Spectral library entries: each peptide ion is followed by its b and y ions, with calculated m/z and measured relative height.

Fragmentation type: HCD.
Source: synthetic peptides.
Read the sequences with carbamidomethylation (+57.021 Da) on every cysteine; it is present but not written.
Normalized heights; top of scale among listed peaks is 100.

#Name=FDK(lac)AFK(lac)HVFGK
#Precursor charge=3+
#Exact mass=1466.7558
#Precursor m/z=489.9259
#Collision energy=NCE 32
147.113 / 56 y1
204.134 / 100 y2
225.639 / 1 y4^2+
263.103 / 30 b2
294.169 / 14 y5^2+
351.203 / 93 y3
394.227 / 24 y6^2+
450.271 / 49 y4
463.219 / 49 b3
467.761 / 32 y7^2+
503.279 / 51 y8^2+
509.753 / 9 b7^2+
534.256 / 27 b4
559.287 / 1 b8^2+
587.330 / 76 y5
603.338 / 70 y9^2+
660.851 / 54 y10^2+
681.324 / 6 b5
787.446 / 43 y6
881.440 / 8 b6
934.515 / 46 y7
1005.552 / 49 y8
1018.499 / 2 b7
1117.568 / 4 b8

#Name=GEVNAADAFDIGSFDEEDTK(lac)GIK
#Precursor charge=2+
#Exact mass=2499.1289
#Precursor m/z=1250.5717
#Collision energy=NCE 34
147.113 / 11 y1
187.071 / 27 b2
260.197 / 6 y2
286.140 / 20 b3
317.218 / 21 y3
400.183 / 7 b4
471.220 / 34 b5
517.334 / 37 y4
542.257 / 15 b6
618.382 / 58 y5
657.284 / 8 b7
728.321 / 8 b8
733.409 / 29 y6
862.452 / 21 y7
991.494 / 32 y8
1106.521 / 22 y9
1253.590 / 21 y10
1340.622 / 23 y11
1397.643 / 100 y12
1510.727 / 35 y13
1625.754 / 26 y14
1772.823 / 21 y15
1843.860 / 11 y16
1958.887 / 6 y17

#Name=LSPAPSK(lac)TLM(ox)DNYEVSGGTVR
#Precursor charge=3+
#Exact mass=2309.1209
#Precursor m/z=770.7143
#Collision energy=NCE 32
175.119 / 73 y1
201.123 / 56 b2
274.187 / 22 y2
288.659 / 4 y6^2+
298.176 / 25 b3
369.213 / 72 b4
375.235 / 21 y3
432.257 / 9 y4
484.246 / 30 y9^2+
489.278 / 72 y5
553.298 / 25 b6
576.310 / 88 y6
615.308 / 1 b11^2+
672.329 / 30 b12^2+
675.378 / 100 y7
753.414 / 41 b7
804.421 / 81 y8
818.382 / 9 b14^2+
967.546 / 1 b9
1081.527 / 8 y10
1196.554 / 3 y11
1229.608 / 12 b11
1343.590 / 10 y12
1557.721 / 2 y14

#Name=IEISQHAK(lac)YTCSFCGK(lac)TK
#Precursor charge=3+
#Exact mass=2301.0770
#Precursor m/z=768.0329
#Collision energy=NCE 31
147.113 / 35 y1
243.134 / 100 b2
248.160 / 20 y2
356.218 / 9 b3
443.250 / 5 b4
448.277 / 4 y3
490.264 / 9 b8^2+
505.298 / 28 y4
530.234 / 10 y8^2+
622.320 / 10 b10^2+
662.289 / 4 y10^2+
708.367 / 13 b6
797.866 / 2 y12^2+
819.385 / 7 b13^2+
899.429 / 13 y7
979.521 / 23 b8
1078.493 / 3 b17^2+
1142.584 / 12 b9
1403.662 / 3 b11
1797.793 / 1 b14
2054.931 / 2 b16

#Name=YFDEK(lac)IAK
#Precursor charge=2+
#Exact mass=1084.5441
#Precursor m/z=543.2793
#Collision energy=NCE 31
147.113 / 26 y1
218.150 / 16 y2
311.139 / 15 b2
331.234 / 21 y3
426.166 / 3 b3
461.748 / 5 y7^2+
470.227 / 1 b7^2+
531.350 / 17 y4
555.209 / 1 b4
660.393 / 26 y5
775.420 / 100 y6
922.488 / 44 y7

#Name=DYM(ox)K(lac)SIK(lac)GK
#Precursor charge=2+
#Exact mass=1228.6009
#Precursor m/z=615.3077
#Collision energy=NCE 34
147.113 / 37 y1
204.134 / 92 y2
279.098 / 21 b2
404.250 / 92 y3
426.133 / 37 b3
476.263 / 24 y7^2+
517.334 / 43 y4
557.794 / 5 y8^2+
604.366 / 95 y5
626.249 / 8 b4
804.483 / 100 y6
951.518 / 36 y7

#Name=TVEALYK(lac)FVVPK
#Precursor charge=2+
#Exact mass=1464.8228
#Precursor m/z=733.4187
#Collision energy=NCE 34
147.113 / 22 y1
201.123 / 68 b2
244.166 / 100 y2
330.166 / 30 b3
343.234 / 30 y3
401.203 / 20 b4
442.302 / 6 y4
476.779 / 3 y7^2+
514.287 / 4 b5
533.321 / 2 y8^2+
589.371 / 17 y5
677.350 / 11 b6
789.487 / 19 y6
877.467 / 2 b7
952.550 / 28 y7
1065.634 / 14 y8
1136.671 / 12 y9
1265.714 / 18 y10

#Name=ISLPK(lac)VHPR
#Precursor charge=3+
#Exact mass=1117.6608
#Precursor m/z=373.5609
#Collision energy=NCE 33
175.119 / 43 y1
201.123 / 9 b2
272.172 / 100 y2
354.711 / 5 y5^2+
403.238 / 56 y6^2+
409.231 / 19 y3
411.260 / 2 b4
508.299 / 42 y4
708.415 / 34 y5
805.468 / 60 y6